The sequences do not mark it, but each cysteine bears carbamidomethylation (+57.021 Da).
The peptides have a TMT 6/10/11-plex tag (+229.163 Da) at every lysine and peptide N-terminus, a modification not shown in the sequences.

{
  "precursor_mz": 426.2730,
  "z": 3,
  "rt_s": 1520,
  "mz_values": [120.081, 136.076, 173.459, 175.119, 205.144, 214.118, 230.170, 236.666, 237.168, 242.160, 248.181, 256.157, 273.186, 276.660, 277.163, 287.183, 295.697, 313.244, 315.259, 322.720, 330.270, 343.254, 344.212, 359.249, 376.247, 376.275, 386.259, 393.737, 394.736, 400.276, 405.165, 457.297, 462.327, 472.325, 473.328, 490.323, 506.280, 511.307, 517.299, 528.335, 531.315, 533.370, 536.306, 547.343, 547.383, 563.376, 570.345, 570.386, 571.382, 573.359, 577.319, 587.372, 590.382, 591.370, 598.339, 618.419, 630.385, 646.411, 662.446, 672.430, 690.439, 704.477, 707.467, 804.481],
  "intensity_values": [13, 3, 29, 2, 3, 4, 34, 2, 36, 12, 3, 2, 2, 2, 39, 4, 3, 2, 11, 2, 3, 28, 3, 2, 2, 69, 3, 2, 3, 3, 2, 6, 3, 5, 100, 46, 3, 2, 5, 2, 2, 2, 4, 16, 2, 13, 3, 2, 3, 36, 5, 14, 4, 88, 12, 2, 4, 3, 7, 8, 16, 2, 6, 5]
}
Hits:
#1 IFTVNPK [very high]
Modifications: only the fixed ones; Molecular formula: C55[13C]8H103N11[15N]2O14; Monoisotopic mass: 1275.7957 Da; Intensity explained: 71%; Backbone bonds with an ion: 6 of 6; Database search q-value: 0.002; Precursor neutral mass: 1275.797 Da; Residues the ladder does not order: none
Identified fragments: 120.081 F immonium | 214.118 VN internal | 230.170 tag ion | 237.168 y2++ | 315.259 a1+ | 343.254 b1+ | 359.249 y1-NH3+ | 376.275 y1+ | 462.327 a2+ | 473.328 y2+ | 490.323 b2+ | 563.376 a3+ | 570.345 y3-NH3+ | 573.359 b3-H2O+ | 587.372 y3+ | 591.370 b3+ | 662.446 a4+ | 672.430 b4-H2O+ | 690.439 b4+ | 804.481 b5+

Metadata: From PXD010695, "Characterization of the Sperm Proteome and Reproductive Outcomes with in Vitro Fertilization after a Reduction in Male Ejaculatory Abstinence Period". The sample was prepared from Homo sapiens. Sample conditions: material: sperm from semen; clinical group: normal. The peptides come from proteins digested with trypsin. MS/MS on Orbitrap Fusion, fragmentation by HCD.